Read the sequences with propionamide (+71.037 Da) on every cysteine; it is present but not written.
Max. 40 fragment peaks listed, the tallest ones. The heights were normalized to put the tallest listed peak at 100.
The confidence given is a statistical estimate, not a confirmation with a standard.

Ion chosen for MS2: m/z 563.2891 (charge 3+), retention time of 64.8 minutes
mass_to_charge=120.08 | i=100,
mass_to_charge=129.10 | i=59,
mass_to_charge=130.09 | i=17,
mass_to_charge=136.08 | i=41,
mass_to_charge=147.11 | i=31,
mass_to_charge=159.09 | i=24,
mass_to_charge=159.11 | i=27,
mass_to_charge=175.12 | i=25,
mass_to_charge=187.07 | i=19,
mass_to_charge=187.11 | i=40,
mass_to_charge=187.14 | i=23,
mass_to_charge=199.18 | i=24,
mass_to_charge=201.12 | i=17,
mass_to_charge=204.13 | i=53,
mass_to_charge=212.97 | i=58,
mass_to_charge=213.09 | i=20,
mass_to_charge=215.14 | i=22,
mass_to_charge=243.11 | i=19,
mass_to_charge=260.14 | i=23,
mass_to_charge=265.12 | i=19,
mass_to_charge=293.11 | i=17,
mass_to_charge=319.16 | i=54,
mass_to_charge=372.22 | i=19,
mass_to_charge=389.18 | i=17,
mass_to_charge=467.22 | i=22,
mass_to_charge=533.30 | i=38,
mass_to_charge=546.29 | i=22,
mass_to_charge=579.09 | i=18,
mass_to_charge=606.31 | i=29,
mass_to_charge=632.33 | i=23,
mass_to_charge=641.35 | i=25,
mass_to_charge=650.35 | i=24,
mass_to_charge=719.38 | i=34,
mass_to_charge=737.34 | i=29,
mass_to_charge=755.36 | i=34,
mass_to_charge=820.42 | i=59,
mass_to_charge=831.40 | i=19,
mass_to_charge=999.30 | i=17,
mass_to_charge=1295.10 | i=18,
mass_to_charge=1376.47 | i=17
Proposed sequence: VSSDPPATITWTLN(deam)GK - 0.99
Modifications: deamidation on N14 | Molecular formula: C75H118N18O26 | Share of listed intensity explained: 51% | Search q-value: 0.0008 | Source protein: Myosin light chain kinase, smooth muscle (MYLK, Q28824) | Taxon: Bos taurus | Observed mass: 1686.845 Da | Stretches of unproven order: V1-S2, S3-D4, P5-T8, T12-L13
Fragment matches:
* 147.11 = y1
* 204.13 = y2
* 319.16 = y3
* 533.30 = y5
* 719.38 = y6
* 820.42 = y7
* 650.35 = y12^2
* 187.11 = b2
* 755.36 = b8
* 129.10 = y1-H2O
* 130.09 = y1-NH3
* 641.35 = y12-H2O^2
* 737.34 = b8-H2O
* 159.11 = a2
* 187.14 = int. TI-CO
* 213.09 = int. DP
* 215.14 = int. TI
* 159.09 = Imm-W

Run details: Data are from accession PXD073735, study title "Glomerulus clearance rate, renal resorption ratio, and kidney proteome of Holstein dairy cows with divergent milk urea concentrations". The sample is from Bos taurus. Sample conditions: strain: German Holstein; material: kidney cortex and medulla; medium: total mixed ration, 15% crude protein. Enzyme used for proteolysis: trypsin. Tandem mass spectra were obtained on Q Exactive HF.